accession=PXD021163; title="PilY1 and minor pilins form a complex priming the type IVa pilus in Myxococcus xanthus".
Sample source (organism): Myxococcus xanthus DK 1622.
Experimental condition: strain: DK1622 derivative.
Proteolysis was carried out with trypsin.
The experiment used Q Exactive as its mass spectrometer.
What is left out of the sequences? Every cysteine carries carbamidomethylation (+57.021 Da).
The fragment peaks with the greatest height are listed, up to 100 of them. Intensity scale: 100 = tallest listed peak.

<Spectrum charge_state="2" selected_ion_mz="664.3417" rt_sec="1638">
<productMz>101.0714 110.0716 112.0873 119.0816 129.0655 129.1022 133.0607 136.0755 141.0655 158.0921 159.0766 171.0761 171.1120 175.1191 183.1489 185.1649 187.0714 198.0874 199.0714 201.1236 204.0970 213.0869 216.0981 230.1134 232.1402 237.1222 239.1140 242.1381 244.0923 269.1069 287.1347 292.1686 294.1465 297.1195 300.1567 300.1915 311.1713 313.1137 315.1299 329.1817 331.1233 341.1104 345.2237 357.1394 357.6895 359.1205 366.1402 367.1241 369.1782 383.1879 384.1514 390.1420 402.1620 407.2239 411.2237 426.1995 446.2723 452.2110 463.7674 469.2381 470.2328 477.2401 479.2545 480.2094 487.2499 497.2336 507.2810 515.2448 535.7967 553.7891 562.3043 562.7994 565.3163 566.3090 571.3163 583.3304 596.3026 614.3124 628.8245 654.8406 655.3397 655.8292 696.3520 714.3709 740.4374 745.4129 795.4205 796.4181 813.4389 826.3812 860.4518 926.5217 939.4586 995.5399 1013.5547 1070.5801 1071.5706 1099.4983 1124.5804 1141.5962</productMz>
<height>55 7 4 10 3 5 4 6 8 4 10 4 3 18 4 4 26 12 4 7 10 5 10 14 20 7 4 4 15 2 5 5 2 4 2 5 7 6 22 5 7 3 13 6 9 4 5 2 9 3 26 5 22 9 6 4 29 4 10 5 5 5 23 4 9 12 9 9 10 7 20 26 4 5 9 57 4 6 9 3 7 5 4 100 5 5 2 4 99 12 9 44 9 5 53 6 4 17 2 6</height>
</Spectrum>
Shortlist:
  ADQSLVMHTLGR, probability 99%
Modified residues: none; Calculated monoisotopic mass: 1326.6714 Da; Precursor mass error: -1.9 ppm; Share of listed intensity explained: 75%; Backbone bonds with an ion: 11 of 11; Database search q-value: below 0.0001; Protein's organism: Myxococcus xanthus; Order not shown by the fragments: none
What each peak is: 714.3709 (y6), 813.4389 (y7), 583.3304 (y5), 101.0714 (imm Q), 1013.5547 (y9), 926.5217 (y8), 446.2723 (y4), 384.1514 (b4-H2O), 187.0714 (b2), 562.7994 (y10-NH3++), 402.1620 (b4), 315.1299 (b3), 232.1402 (y2), 562.3043 (y10-H2O++), 175.1191 (y1), 244.0923 (internal DQ), 345.2237 (y3), 198.0874 (internal QS-H2O), 497.2336 (b5-H2O), 159.0766 (a2), 463.7674 (y8++), 216.0981 (internal QS), 571.3163 (y10++), 407.2239 (y7++), 628.8245 (y11++), 487.2499 (a5), 507.2810 (y9++), 357.6895 (y6++), 515.2448 (b5), 110.0716 (imm H), 655.3397 (precursor-H2O++), 331.1233 (internal DQS), 311.1713 (internal QSL-H2O), 201.1236 (internal SL), 614.3124 (b6), 313.1137 (internal DQS-H2O), 995.5399 (y9-H2O), 329.1817 (internal QSL), 655.8292 (precursor-NH3++), 300.1915 (internal SLV), 566.3090 (y5-NH3), 287.1347 (a3), 112.0873 (imm R-NH3), 158.0921 (y1-NH3), 565.3163 (y5-H2O), 239.1140 (internal HT), 596.3026 (b6-H2O), 796.4181 (y7-NH3), 297.1195 (b3-H2O), 171.1120 (internal LG), 1124.5804 (y10-NH3), 269.1069 (internal MH)